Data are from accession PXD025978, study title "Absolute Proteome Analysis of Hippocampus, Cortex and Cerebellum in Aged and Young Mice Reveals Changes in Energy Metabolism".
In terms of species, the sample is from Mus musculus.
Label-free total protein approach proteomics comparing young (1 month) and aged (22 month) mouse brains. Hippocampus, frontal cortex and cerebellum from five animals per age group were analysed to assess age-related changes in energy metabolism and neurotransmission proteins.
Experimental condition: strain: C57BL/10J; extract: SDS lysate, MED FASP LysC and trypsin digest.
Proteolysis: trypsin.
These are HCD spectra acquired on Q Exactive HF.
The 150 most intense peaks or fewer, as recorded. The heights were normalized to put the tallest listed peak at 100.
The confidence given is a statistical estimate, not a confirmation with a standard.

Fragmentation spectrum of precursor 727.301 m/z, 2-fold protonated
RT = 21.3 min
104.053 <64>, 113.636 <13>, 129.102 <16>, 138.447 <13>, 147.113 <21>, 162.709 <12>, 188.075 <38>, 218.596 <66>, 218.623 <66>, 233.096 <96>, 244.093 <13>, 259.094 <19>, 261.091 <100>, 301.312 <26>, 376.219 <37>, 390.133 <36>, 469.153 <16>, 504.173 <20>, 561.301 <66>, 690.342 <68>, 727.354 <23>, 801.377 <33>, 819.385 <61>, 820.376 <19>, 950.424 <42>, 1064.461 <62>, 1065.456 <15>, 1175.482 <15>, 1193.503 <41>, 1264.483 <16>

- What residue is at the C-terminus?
  Lysine (K)

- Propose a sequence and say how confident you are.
  MEENMEEGQTQK 99%

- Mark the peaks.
  - y(1), 147.11
- y(3), 376.22
- y(5), 561.30
- y(6), 690.34
- y(7), 819.39
- y(8), 950.42
- y(9), 1064.46
- y(10), 1193.50
- b(2), 261.09
- b(3), 390.13
- b(4), 504.17
- y(1)-H2O, 129.10
- y(7)-H2O, 801.38
- a(2), 233.10
- internal EN, 244.09
- internal EE, 259.09
- immonium M, 104.05
- y(9) isotope, 1065.46

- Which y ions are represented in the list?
  y1, y3, y5, y6, y7, y8, y9 and y10.

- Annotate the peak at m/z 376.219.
  The peak at m/z 376.219 belongs to y(3), i.e. the last 3 residues (TQK), charge 1+.